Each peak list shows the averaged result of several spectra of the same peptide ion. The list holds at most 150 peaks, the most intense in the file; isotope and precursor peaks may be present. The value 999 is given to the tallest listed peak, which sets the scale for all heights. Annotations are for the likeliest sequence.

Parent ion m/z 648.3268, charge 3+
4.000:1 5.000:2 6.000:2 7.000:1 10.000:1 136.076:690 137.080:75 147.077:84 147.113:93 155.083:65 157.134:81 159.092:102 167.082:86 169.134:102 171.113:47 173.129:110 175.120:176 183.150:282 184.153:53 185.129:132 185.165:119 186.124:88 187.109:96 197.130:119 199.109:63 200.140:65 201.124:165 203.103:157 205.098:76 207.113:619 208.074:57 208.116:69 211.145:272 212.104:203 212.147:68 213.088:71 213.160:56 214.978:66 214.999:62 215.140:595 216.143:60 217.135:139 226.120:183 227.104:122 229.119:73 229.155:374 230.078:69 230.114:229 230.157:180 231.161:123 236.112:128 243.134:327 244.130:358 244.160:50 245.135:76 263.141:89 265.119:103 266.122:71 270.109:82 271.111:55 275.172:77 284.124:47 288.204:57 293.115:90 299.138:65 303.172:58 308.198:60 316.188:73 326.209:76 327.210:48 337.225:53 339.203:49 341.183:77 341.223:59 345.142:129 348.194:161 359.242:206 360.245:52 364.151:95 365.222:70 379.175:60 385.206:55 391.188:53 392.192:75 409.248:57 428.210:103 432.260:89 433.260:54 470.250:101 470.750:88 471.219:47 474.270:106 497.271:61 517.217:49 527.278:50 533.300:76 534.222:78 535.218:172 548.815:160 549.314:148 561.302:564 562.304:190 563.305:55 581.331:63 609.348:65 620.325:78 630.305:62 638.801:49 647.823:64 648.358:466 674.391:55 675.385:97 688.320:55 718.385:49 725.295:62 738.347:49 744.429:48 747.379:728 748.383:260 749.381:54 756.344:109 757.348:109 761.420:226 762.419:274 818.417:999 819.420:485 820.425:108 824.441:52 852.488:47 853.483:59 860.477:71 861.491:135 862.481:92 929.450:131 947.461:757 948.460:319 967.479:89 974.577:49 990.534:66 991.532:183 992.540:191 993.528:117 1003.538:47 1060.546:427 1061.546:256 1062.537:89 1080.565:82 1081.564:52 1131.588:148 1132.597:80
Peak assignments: 136.076: imm Y; 137.080: imm Y 13C; 159.092: imm W; 175.120: y1; 212.104: int. AAS-18; 230.114: int. AAS; 288.204: y2; 348.194: int. YAL; 359.242: y3; 360.245: y3 13C; 385.206: int. ALEA; 474.270: y4; 561.302: y5; 562.304: y5 13C; 563.305: y5 13C2; 747.379: y6; 748.383: y6 13C; 749.381: y6 13C2; 818.417: y7; 819.420: y7 13C; 820.425: y7 13C2; 929.450: y8-18; 947.461: y8; 948.460: y8 13C; 1060.546: y9; 1061.546: y9 13C; 1062.537: y9 13C2; 1131.588: y10; 1132.597: y10 13C
Top hit: GAYAASKYALEAWSDALR (99%)
Modified residues: none
Elemental formula: C88H131N23O27
Monoisotopic mass: 1941.9585 Da

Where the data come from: Sample organism: Escherichia coli. The peptide ions were fragmented by HCD.